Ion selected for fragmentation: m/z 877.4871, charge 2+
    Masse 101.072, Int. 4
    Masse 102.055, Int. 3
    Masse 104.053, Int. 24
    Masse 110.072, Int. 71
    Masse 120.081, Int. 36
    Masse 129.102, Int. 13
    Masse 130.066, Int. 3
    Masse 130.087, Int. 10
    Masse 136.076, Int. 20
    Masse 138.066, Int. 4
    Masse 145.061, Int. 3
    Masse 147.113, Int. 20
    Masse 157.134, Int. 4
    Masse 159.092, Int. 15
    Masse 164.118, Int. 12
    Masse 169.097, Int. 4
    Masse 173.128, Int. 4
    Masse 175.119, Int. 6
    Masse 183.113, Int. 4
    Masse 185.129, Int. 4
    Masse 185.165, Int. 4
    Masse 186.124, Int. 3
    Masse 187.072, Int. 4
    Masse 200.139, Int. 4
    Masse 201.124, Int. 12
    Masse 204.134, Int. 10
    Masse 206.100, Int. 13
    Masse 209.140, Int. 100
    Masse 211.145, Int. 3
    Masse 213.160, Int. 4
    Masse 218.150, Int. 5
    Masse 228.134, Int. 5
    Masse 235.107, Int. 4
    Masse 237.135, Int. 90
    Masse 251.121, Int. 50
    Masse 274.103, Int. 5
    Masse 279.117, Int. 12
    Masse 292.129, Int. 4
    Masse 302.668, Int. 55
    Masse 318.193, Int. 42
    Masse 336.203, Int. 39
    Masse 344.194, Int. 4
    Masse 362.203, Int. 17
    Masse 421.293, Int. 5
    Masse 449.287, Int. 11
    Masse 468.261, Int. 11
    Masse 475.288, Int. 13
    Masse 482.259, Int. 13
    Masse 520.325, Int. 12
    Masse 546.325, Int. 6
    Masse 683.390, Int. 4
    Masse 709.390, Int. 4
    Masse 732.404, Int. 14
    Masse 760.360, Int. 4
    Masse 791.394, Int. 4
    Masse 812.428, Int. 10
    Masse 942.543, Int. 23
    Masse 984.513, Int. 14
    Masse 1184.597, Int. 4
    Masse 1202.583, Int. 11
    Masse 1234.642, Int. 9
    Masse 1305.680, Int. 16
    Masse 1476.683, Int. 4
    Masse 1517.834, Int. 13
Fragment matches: 147.11 is y1+ | 204.13 is y2+ | 362.20 is y4+ | 475.29 is y5+ | 546.33 is y6+ | 732.40 is y7+ | 942.54 is y9+ | 1234.64 is y11+ | 1305.68 is y12+ | 1517.83 is y14+ | 237.14 is b2+ | 336.20 is b3+ | 449.29 is b4+ | 520.33 is b5+ | 683.39 is b6+ | 812.43 is b7+ | 129.10 is y1-H2O+ | 130.09 is y1-NH3+ | 186.12 is y2-H2O+ | 344.19 is y4-H2O+ | 318.19 is b3-H2O+ | 209.14 is a2+ | 421.29 is a4+ | 157.13 is internal-IA-CO | 185.13 is internal-IA | 185.17 is internal-VI-CO | 211.15 is internal-PL | 213.16 is internal-VI | 235.11 is internal-AY | 468.26 is internal-PLWA | 102.06 is imm E | 110.07 is imm H | 136.08 is imm Y | 159.09 is imm W
Proposed peptide: HVVIAYEPLWAIGTGK, 99%
PTMs: none
Calculated monoisotopic mass: 1752.9563 Da
Share of listed intensity explained: 66%
Backbone bonds with an ion: 12 of 15
Observed mass: 1752.960 Da
Order taken from the database: H1-V2, P8-L9, G13-T14

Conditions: Experimental condition: organism: mouse gut metagenome; material: faeces. Proteins were cut into peptides with trypsin. Fragmentation was carried out by HCD, with Q Exactive HF as the instrument.